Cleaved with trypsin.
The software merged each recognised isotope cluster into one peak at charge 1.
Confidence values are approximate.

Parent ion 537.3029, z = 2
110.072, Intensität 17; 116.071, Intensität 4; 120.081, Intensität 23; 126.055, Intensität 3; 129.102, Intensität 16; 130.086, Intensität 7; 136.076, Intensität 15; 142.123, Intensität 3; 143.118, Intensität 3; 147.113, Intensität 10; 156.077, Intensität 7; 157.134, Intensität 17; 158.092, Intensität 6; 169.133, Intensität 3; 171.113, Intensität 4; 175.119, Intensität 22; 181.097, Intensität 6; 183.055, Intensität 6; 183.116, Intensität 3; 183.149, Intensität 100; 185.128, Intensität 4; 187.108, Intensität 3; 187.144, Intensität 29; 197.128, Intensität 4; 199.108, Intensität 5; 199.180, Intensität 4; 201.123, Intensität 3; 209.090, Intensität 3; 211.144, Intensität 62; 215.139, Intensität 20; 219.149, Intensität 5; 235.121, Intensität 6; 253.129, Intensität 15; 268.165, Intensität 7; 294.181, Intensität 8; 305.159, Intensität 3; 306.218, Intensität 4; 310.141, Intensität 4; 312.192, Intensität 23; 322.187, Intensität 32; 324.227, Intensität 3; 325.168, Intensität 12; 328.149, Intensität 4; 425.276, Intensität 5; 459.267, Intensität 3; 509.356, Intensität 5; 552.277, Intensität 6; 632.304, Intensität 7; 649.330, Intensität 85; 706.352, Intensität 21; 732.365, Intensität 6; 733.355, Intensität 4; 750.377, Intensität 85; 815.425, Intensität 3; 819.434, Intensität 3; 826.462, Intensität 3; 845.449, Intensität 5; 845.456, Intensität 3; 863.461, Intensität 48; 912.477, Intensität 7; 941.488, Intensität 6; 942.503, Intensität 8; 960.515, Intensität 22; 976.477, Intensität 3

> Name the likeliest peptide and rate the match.
LPITPTEFR - high

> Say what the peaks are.
y1 (175.119), y2 (322.187), y4 (552.277), y5 (649.330), y5++ (325.168), y6 (750.377), y7 (863.461), y8 (960.515), b2 (211.144), b3 (324.227), b4 (425.276), y1-NH3 (158.092), y2-NH3 (305.159), y5-NH3 (632.304), y6-H2O (732.365), y6-NH3 (733.355), y7-H2O (845.449), y8-H2O (942.503), b3-H2O (306.218), a2 (183.149), TP-CO internal (171.113), TP-H2O internal (181.097), IT-CO internal (187.144), IT-H2O internal (197.128), TP internal (199.108), IT internal (215.139), PIT-H2O internal (294.181), PTE-H2O internal (310.141), PIT internal (312.192), PTE internal (328.149), immonium F (120.081)